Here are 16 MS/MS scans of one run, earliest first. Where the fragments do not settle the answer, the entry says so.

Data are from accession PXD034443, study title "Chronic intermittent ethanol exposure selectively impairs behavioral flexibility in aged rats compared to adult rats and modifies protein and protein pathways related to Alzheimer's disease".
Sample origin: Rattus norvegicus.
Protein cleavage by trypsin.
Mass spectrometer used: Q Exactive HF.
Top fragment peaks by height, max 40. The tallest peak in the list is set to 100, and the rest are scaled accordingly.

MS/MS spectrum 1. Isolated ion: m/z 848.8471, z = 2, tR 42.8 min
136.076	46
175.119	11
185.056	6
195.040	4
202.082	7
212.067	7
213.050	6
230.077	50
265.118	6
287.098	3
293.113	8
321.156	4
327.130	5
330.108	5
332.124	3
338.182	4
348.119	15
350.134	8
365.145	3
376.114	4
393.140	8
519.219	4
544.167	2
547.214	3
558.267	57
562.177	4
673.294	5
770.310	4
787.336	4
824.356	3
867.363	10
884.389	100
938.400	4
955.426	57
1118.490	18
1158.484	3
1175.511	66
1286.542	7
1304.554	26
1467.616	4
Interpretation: DNYEGYAPNDGYYR (99%)
Bonds covered: 11 of 13 | From protein: Synaptic vesicle glycoprotein 2B (Sv2b, Q63564) | Order not shown by the fragments: D1-N2, G11-Y12
Explained peaks:
y7: 884.389
y10: 1175.511
y4: 558.267
y8: 955.426
b2: 230.077
imm Y: 136.076
y11: 1304.554
y9: 1118.490
y1: 175.119
y7-NH3: 867.363
int. YEG: 350.134
int. YE: 293.113
b3: 393.140
a2: 202.082
y11-H2O: 1286.542
b2-H2O: 212.067
b2-NH3: 213.050
int. YE-CO: 265.118
int. PND: 327.130
y5: 673.294
y6: 787.336
b3-NH3: 376.114
y8-NH3: 938.400
y2: 338.182
y12: 1467.616
y2-NH3: 321.156
y6-NH3: 770.310
b5-NH3: 562.177
int. YEG-H2O: 332.124
int. NDG: 287.098
a3: 365.145
y10-NH3: 1158.484
int. PNDGY: 547.214

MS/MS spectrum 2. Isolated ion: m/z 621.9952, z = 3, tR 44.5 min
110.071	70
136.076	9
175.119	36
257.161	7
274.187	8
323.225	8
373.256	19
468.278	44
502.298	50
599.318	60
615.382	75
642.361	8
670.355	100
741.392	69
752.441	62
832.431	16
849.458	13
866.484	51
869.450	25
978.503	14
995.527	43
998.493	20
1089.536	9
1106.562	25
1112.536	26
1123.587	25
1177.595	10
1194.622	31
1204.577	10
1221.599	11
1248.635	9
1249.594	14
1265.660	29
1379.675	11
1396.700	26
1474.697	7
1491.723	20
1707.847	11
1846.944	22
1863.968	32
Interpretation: (tmtpro)-YMAAQENHLEVVR (99%)
Bonds covered: 12 of 12 | Specificity: one end was not made by the enzyme | Order not shown by the fragments: none
Explained peaks:
b3: 670.355
y5: 615.382
imm H: 110.071
b4: 741.392
y6: 752.441
b2: 599.318
y7: 866.484
y4: 502.298
b1: 468.278
y8: 995.527
y1: 175.119
precursor: 1863.968
y10: 1194.622
y11: 1265.660
y12: 1396.700
b7: 1112.536
y9: 1123.587
y9-NH3: 1106.562
b5: 869.450
b6: 998.493
b10: 1491.723
y3: 373.256
y8-NH3: 978.503
b8: 1249.594
y7-NH3: 849.458
y12-NH3: 1379.675
a8: 1221.599
y10-NH3: 1177.595
y11-NH3: 1248.635
imm Y: 136.076
y2: 274.187
a3: 642.361
y2-NH3: 257.161
b10-NH3: 1474.697

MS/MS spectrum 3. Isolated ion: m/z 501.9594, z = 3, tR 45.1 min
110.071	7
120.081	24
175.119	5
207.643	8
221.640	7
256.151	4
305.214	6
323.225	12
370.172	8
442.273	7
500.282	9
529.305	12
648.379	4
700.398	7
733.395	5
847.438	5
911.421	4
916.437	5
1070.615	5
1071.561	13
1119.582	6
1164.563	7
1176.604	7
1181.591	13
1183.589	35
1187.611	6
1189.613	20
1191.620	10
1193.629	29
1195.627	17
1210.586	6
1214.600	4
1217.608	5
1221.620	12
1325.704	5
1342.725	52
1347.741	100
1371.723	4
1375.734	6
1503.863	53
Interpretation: (tmtpro)-EGVVAAAEK(tmtpro) and a sodium ion in place of a proton (+21.982 Da), position not fixed by the fragments (35%)
Explained peaks:
precursor: 1503.863
cleaved tag: 305.214
y8: 1070.615

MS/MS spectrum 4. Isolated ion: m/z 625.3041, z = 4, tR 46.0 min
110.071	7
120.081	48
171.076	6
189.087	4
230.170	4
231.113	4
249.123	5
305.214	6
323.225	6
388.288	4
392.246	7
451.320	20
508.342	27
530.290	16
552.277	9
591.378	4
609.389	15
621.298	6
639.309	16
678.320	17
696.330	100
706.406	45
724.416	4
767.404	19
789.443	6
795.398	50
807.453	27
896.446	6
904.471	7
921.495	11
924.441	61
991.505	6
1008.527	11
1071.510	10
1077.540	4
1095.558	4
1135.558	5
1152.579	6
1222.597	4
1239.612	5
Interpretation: (tmtpro)-SC(cam)SGVEFSTSGSSNT(-h2o)DTGK(tmtpro) (70%); (tmtpro)-SC(cam)SGVEFSTSGSSNTD(-h2o)TGK(tmtpro) (20%)
From protein: Non-selective voltage-gated ion channel VDAC2 (Vdac2, P81155)
Explained peaks (top candidate):
b4: 696.330
b6: 924.441
b5: 795.398
imm F: 120.081
y4-H2O: 706.406
y5: 807.453
y2: 508.342
y1: 451.320
a5: 767.404
b4-H2O: 678.320
b3: 639.309
y3: 609.389
y7: 1008.527
y6: 921.495
b7: 1071.510
b2: 552.277
y6-NH3: 904.471
b1: 392.246
y7-NH3: 991.505
cleaved tag: 305.214
y5-H2O: 789.443
int. ST-H2O: 171.076
y9: 1152.579
a6: 896.446
b3-H2O: 621.298
y9-NH3: 1135.558
y10: 1239.612
y3-H2O: 591.378
y4: 724.416
y8-H2O: 1077.540
y8: 1095.558
int. ST: 189.087
y10-NH3: 1222.597

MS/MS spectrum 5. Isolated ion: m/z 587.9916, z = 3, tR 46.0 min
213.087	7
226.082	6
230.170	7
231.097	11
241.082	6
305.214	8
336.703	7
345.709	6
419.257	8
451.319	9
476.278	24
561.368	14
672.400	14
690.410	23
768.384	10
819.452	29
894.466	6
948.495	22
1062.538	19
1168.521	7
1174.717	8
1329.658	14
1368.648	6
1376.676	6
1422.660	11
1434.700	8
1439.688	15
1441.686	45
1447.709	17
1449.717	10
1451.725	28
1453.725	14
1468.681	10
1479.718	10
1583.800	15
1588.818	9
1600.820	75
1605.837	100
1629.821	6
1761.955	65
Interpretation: unassigned

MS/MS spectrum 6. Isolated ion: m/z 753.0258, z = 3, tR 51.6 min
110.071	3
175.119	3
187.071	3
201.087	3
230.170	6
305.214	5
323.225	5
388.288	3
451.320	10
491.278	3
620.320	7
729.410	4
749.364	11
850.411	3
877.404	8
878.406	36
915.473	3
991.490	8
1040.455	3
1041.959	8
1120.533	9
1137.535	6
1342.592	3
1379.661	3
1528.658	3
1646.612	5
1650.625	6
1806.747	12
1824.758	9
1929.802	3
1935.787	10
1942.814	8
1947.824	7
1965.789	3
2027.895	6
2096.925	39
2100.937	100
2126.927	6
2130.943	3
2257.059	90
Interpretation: (tmtpro)-GEEEEIEAEGEYDK(tmtpro) with a sodium ion in place of a proton (+21.982 Da) (unlocalised) (90%)
From protein: Microtubule-associated protein 2 (Map2, P15146)
Explained peaks:
precursor: 2257.059
b5: 878.406
b13: 1806.747
b4: 749.364
y1: 451.320
b7: 1120.533
b6: 991.490
b3: 620.320
y7: 1137.535
cleaved tag: 305.214
y3: 729.410
b2: 491.278
y5: 915.473
b11: 1528.658
y9: 1379.661
a5: 850.411
b9: 1342.592

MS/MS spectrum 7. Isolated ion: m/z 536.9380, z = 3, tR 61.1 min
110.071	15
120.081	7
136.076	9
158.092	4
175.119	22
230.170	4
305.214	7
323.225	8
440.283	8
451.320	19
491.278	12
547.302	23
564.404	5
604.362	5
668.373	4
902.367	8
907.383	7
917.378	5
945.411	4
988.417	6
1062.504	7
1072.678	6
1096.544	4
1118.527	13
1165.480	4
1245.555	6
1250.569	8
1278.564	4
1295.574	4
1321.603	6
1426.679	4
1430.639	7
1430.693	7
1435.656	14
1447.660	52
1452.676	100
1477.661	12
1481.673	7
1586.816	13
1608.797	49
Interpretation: unknown

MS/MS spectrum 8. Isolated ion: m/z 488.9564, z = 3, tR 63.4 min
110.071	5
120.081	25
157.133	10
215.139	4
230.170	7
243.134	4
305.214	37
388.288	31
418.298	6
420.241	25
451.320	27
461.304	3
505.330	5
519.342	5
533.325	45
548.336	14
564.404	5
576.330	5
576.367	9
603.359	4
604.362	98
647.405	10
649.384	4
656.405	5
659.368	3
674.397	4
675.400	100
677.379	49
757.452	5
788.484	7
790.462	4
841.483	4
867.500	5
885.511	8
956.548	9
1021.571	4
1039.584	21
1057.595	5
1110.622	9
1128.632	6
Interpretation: (tmtpro)-DLAALED(-h2o)K(tmtpro) (85%)
Bonds covered: 7 of 7 | Order not shown by the fragments: none
Explained peaks:
b4: 675.400
b3: 604.362
y3: 677.379
b2: 533.325
cleaved tag: 305.214
y1: 451.320
b1: 420.241
y2: 548.336
a4: 647.405
a3: 576.367
b5: 788.484
a2: 505.330
int. LE-CO: 215.139
y4: 790.462
int. LE: 243.134
y3-H2O: 659.368

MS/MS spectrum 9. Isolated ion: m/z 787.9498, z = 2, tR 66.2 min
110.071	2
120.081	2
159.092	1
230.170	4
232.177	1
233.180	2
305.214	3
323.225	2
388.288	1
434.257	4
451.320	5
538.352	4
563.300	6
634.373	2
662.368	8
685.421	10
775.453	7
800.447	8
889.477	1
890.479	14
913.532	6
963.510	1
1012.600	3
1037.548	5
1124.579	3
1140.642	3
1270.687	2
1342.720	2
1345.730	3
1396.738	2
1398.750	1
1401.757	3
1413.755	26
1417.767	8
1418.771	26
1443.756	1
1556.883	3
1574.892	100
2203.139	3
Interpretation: (tmtpro)-EEVIDFSK(tmtpro) (99%)
Bonds covered: 7 of 7 | Order not shown by the fragments: none
Explained peaks:
precursor: 1574.892
b5: 890.479
y3: 685.421
b3: 662.368
y4: 800.447
b4: 775.453
b2: 563.300
y5: 913.532
y1: 451.320
b6: 1037.548
b1: 434.257
y2: 538.352
b7: 1124.579
y6: 1012.600
cleaved tag: 305.214
imm F: 120.081
a3: 634.373

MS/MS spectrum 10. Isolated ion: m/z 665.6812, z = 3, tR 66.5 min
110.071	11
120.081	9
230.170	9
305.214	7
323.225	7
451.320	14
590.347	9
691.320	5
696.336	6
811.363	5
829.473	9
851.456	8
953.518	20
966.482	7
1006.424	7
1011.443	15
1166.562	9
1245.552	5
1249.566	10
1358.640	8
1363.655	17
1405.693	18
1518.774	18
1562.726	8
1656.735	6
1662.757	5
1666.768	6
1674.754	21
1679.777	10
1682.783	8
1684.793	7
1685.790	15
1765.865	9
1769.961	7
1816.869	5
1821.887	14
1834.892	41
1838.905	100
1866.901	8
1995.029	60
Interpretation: (tmtpro)-GDIPGLGDDGYGTK(tmtpro) + a sodium ion in place of a proton (+21.982 Da) (site open) (40%)
Explained peaks:
precursor: 1995.029
y12: 1518.774
y11: 1405.693
y1: 451.320
b9: 1166.562
y5: 829.473
b3: 590.347
cleaved tag: 305.214
y6: 966.482

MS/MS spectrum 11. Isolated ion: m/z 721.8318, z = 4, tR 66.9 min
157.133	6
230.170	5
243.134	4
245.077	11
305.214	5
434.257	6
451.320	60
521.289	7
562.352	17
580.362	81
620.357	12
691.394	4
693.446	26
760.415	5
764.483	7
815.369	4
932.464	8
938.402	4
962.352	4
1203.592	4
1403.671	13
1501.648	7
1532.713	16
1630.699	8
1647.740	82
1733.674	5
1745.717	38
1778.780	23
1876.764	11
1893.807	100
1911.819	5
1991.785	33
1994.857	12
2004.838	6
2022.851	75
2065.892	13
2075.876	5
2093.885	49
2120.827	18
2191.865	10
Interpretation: (tmtpro)-ESVAS(ph)GDDRAEEDMDEALEK(tmtpro) (95%)
Bonds covered: 13 of 19 | From protein: Microtubule-associated protein 1B (Map1b, P15205) | Order not shown by the fragments: S5-E11
Explained peaks:
b15-H3PO4: 1893.807
b13-H3PO4: 1647.740
y2: 580.362
b16-H3PO4: 2022.851
y1: 451.320
b17-H3PO4: 2093.885
b13: 1745.717
b15: 1991.785
y3: 693.446
b14-H3PO4: 1778.780
b16: 2120.827
y2-H2O: 562.352
b12-H3PO4: 1532.713
b11-H3PO4: 1403.671
b3: 620.357
b14: 1876.764
int. ED: 245.077
b17: 2191.865
b7-H3PO4: 932.464
b12: 1630.699
b2: 521.289
b11: 1501.648
y4: 764.483
b1: 434.257
b5-H3PO4: 760.415
cleaved tag: 305.214
b9-H3PO4: 1203.592
b4: 691.394
int. LE: 243.134

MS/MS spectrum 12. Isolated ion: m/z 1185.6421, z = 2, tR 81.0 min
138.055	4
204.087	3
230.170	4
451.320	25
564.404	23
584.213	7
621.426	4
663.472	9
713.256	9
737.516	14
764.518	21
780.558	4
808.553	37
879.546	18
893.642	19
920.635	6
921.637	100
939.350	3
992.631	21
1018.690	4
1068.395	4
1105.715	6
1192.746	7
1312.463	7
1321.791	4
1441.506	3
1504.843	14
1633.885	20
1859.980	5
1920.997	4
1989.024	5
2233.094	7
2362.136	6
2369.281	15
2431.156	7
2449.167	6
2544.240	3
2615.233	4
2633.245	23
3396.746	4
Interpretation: (tmtpro)-IQEGVFDINNEAN(deam)GIK(tmtpro) (25%); (tmtpro)-IQEGVFDINN(deam)EANGIK(tmtpro) (10%); (tmtpro)-IQEGVFDIN(deam)NEANGIK(tmtpro) (5%)
Explained peaks (top candidate):
y1: 451.320
y2: 564.404
y3: 621.426

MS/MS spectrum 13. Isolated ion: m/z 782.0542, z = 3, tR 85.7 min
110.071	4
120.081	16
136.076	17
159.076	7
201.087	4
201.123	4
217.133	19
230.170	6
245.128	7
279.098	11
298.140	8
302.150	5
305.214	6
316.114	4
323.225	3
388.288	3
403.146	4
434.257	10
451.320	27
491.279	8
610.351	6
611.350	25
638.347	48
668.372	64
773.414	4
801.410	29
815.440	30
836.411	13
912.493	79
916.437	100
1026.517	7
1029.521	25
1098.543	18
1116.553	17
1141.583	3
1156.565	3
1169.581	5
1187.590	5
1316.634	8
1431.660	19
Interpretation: (tmtpro)-EGFYDLSAEDPFGC(cam)K(tmtpro) at M+1 (99%)
Bonds covered: 14 of 14 | Order not shown by the fragments: none
Explained peaks:
b5: 916.437
y5: 912.493
y3: 668.372
b3: 638.347
y4: 815.440
b4: 801.410
y1: 451.320
b6: 1029.521
y2: 611.350
int. PF-CO: 217.133
b10: 1431.660
b7-H2O: 1098.543
imm Y: 136.076
b7: 1116.553
imm F: 120.081
int. YD: 279.098
b1: 434.257
b9: 1316.634
b2: 491.279
int. SA: 159.076
int. PF: 245.128
a3: 610.351
cleaved tag: 305.214
b8-H2O: 1169.581
int. PFG: 302.150
b8: 1187.590
a4: 773.414
int. AED: 316.114
int. AE: 201.087
int. SAED: 403.146
int. LS: 201.123
y7: 1156.565

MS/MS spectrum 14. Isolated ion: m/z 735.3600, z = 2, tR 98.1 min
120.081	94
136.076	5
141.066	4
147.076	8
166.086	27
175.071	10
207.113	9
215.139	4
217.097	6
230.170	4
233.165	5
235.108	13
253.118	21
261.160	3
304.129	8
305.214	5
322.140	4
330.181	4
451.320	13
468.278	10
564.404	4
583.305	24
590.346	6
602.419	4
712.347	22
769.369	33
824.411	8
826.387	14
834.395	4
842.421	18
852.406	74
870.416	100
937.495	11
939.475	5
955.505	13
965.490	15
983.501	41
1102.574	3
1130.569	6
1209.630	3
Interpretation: (tmtpro)-YDEGTLFSSF (99%)
Bonds covered: 9 of 9 | From protein: Calcium-dependent secretion activator 1 (Cadps, Q62717) | Specificity: one end was not made by the enzyme | Order not shown by the fragments: none
Explained peaks:
b5: 870.416
imm F: 120.081
b5-H2O: 852.406
b6: 983.501
b4: 769.369
y1: 166.086
b2: 583.305
b3: 712.347
y2: 253.118
a5: 842.421
b6-H2O: 965.490
a6: 955.505
y2-H2O: 235.108
int. SS: 175.071
b1: 468.278
int. SS-CO: 147.076
b7: 1130.569
int. LF-CO: 233.165
cleaved tag: 305.214
imm Y: 136.076
y3-H2O: 322.140
int. TL: 215.139
int. LF: 261.160
a7: 1102.574

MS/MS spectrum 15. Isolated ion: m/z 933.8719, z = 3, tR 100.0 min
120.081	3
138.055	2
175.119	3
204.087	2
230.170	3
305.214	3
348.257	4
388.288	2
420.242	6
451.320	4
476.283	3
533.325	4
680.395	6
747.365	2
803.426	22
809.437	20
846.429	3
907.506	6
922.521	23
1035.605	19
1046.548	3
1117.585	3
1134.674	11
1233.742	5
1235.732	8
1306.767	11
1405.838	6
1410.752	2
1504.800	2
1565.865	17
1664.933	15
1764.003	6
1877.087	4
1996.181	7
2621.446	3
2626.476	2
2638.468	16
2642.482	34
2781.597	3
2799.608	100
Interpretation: (tmtpro)-DLFELLVVC(cam)VAK(tmtpro)PTETISR at M+1 (99%)
Bonds covered: 14 of 18 | Order not shown by the fragments: P13-E15, T16-S18
Explained peaks:
b5: 922.521
y7: 803.426
b4: 809.437
b6: 1035.605
y11: 1565.865
y12: 1664.933
y9: 1306.767
b7: 1134.674
y8: 1235.732
b12: 1996.181
b1: 420.242
y13: 1764.003
b3: 680.395
y10: 1405.838
b8: 1233.742
y14: 1877.087
b2: 533.325
imm F: 120.081
cleaved tag: 305.214
y1: 175.119
y4: 476.283

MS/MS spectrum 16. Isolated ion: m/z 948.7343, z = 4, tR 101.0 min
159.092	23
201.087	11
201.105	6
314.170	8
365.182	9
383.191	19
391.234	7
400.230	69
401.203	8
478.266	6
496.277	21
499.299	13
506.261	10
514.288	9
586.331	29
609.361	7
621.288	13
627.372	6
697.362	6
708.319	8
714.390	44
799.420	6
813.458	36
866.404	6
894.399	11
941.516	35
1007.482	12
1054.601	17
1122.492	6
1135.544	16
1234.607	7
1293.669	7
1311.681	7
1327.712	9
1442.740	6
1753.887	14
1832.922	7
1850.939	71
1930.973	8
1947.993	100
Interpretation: EALSIIGDINTTTVSTPMPPPVDDSWLQVQSVPAGR (99%)
Bonds covered: 18 of 35 | From protein: Dynamin-1 (Dnm1, P21575) | Order not shown by the fragments: E1-A2, G7-D8, I9-M18, P21-D23, S25-W26, P33-R36
Explained peaks:
y18: 1947.993
y17: 1850.939
y4: 400.230
y7: 714.390
y8: 813.458
y9: 941.516
y6: 586.331
imm W: 159.092
b5-H2O: 496.277
b4-H2O: 383.191
y10: 1054.601
y16: 1753.887
int. PPPVDD: 621.288
y5: 499.299
b2: 201.087
int. PPPVD: 506.261
b5: 514.288
y12: 1327.712
y18-NH3: 1930.973
b4: 401.203
b3: 314.170
b13-H2O: 1311.681
b6-H2O: 609.361
int. PPPV: 391.234
y17-H2O: 1832.922
y7-NH3: 697.362
b6: 627.372
y13: 1442.740
b8: 799.420